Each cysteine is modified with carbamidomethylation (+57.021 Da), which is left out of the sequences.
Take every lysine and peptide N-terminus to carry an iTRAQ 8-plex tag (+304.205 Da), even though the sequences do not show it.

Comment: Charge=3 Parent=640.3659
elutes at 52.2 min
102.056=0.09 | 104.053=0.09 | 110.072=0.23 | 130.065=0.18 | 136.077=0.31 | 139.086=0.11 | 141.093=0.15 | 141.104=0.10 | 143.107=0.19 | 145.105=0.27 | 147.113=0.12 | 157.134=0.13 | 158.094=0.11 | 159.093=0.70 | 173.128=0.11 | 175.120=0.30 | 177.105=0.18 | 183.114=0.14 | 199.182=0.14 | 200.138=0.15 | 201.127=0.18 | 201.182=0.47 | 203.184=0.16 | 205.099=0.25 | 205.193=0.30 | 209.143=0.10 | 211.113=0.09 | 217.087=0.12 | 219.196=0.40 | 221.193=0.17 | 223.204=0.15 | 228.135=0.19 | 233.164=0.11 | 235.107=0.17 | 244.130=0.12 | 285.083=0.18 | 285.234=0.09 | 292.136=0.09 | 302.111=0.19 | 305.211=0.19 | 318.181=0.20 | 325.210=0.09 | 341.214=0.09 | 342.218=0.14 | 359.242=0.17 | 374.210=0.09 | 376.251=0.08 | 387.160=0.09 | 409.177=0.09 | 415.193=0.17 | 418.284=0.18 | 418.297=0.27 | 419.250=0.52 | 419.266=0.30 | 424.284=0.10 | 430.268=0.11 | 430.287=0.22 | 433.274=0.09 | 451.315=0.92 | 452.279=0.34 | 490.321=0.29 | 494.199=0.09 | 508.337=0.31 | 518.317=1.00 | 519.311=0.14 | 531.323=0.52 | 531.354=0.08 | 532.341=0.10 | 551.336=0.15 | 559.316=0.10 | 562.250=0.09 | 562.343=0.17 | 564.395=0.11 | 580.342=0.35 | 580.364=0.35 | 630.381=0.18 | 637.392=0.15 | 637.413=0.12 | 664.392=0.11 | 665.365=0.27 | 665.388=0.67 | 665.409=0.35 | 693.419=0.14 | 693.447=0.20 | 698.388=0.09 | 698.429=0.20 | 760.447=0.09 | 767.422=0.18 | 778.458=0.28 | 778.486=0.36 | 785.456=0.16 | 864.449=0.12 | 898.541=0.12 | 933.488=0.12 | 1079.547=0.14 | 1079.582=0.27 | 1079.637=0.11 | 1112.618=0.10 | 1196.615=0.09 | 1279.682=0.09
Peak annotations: 159.09: Imm-W | 305.21: tag ion | 415.19: int. IWD | 419.25: b1 | 451.32: y1 | 490.32: a2 | 518.32: b2 | 562.34: y2-H2O | 580.36: y2 | 637.39: a3 | 665.39: b3 | 693.45: y3 | 778.49: b4 | 1079.58: b6
Top candidate: NVFIWDFIEK (possible, 50%) / NVFIWDFLEK (possible, 50%)
These differ only by I and L, which have the same mass.

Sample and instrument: The sample was prepared from Felis catus. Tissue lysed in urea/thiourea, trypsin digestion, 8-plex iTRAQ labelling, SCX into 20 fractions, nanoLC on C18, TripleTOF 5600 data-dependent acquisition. Sample details: time: 7 days post-infection. Proteolytic enzyme: trypsin. Acquired on TripleTOF 5600.